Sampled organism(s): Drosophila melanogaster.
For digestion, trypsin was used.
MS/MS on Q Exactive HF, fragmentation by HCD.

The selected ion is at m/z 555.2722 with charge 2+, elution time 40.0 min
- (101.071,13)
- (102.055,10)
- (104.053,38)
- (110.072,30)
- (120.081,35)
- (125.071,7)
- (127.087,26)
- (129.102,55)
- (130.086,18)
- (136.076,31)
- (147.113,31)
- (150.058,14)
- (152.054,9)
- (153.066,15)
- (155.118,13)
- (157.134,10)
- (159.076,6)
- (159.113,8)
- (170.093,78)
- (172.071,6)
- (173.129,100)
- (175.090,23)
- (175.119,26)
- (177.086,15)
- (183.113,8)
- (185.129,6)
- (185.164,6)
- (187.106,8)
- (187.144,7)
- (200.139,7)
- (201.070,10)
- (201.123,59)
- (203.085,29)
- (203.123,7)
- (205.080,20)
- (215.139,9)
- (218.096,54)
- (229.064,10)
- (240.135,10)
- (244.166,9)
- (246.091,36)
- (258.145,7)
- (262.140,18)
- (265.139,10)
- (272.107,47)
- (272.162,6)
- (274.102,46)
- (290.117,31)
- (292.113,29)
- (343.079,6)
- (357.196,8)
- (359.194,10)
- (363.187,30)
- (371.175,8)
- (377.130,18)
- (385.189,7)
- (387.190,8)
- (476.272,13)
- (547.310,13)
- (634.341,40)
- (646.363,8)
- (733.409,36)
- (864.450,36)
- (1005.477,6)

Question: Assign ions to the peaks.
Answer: 104.05 = M immonium | 129.10 = y(1)-H2O+ | 130.09 = y(1)-NH3+ | 147.11 = y(1)+ | 218.10 = a(2)+ | 229.06 = b(2)-NH3+ | 240.14 = int. VSA-H2O | 246.09 = b(2)+ | 258.15 = int. VSA | 262.14 = y(2)+ | 272.16 = int. SAL | 363.19 = y(3)+ | 377.13 = b(3)+ | 476.27 = y(4)+ | 547.31 = y(5)+ | 634.34 = y(6)+ | 733.41 = y(7)+ | 864.45 = y(8)+

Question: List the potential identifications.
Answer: NMMVSALTDK
Probability correct: 0.99
Not ruled out: -

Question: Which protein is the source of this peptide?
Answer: Tubulin gamma-2 chain (gammaTub37C, P42271), residues 303 to 312.

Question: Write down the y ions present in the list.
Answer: y1, y2, y3, y4, y5, y6, y7 and y8.